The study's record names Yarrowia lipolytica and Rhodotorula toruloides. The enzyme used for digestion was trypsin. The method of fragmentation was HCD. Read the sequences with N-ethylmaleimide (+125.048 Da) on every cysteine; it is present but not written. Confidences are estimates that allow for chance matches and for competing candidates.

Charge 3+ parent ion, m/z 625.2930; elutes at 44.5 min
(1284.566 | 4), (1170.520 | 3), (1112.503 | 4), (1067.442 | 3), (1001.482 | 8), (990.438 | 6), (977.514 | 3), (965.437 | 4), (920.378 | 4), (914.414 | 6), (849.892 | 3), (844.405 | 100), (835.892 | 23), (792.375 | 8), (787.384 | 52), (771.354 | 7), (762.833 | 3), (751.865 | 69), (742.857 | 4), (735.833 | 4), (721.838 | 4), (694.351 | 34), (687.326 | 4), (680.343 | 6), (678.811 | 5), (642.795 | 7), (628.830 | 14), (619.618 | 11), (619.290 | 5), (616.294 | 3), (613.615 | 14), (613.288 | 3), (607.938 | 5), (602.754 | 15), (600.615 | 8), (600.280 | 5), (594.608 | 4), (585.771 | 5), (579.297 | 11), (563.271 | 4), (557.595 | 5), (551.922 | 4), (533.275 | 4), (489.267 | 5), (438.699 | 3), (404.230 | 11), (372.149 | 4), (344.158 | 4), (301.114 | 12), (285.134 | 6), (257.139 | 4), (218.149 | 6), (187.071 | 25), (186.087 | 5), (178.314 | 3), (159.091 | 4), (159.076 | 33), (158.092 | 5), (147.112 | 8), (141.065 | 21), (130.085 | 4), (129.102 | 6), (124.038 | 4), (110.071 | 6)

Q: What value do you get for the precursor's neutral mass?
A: The expression (m/z − 1.00728) × 3 evaluates to 1872.857 Da.

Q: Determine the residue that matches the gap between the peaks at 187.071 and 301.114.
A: A difference of 114.043 is observed; it matches asparagine (N), residue mass 114.043.

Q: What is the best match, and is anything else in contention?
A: GENADMVRPSHFEWAK
Certainty: 99%

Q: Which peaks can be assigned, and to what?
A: 147.112 (y1 +K), 218.149 (y2 +A), 404.230 (y3 +W), 533.275 (y4 +E), 680.343 (y5 +F), 1001.482 (y8 +PSH), 579.297 (y9++ +R), 628.830 (y10++ +V), 694.351 (y11++ +M), 751.865 (y12++ +D), 787.384 (y13++ +A), 844.405 (y14++ +N), 563.271 (y14+++), 187.071 (b2 +GE), 301.114 (b3 +N), 372.149 (b4 +A), 735.833 (b13++), 129.102 (y1-H2O), 130.085 (y1-NH3), 742.857 (y12-H2O++), 835.892 (y14-NH3++), 159.076 (a2), 344.158 (a4), 619.290 (precursor-H2O+++), 619.618 (precursor-NH3+++), 158.092 (internal NA-CO), 186.087 (internal NA), 257.139 (internal HF-CO), 285.134 (internal HF), 110.071 (imm. H), 159.091 (imm. W)